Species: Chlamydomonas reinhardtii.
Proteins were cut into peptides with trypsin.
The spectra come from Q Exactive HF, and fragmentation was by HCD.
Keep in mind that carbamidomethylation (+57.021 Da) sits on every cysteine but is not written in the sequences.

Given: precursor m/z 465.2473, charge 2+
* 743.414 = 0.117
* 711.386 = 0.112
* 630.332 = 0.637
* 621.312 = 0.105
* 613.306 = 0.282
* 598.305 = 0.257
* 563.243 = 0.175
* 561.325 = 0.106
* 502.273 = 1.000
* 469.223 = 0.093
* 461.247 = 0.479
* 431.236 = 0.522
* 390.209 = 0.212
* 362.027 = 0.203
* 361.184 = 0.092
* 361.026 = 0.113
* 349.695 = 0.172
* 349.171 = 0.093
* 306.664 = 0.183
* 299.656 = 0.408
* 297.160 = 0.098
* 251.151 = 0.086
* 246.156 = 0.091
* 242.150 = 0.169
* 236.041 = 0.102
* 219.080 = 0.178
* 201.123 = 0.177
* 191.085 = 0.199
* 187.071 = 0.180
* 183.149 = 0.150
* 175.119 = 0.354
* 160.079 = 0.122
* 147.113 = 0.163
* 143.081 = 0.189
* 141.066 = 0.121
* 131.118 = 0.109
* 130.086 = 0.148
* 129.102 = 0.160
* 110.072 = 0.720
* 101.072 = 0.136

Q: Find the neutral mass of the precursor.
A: M = (m/z − 1.00728) × 2 = 928.480 Da.

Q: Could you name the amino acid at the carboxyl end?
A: That is arginine (R).

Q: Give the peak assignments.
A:
m/z 175.119: y1
m/z 246.156: y2
m/z 431.236: y4
m/z 502.273: y5
m/z 630.332: y6
m/z 743.414: y7
m/z 187.071: b2
m/z 613.306: y6-NH3
m/z 101.072: imm. Q

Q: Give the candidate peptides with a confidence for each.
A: ADIQAGQAR
How sure: 90%

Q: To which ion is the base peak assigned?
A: m/z 502.273: y5, the last 5 residues (AGQAR), charge 1+.

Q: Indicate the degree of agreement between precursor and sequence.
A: From the calculated m/z, 465.2436, an error of +8.0 ppm follows.

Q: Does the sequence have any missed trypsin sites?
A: There are none.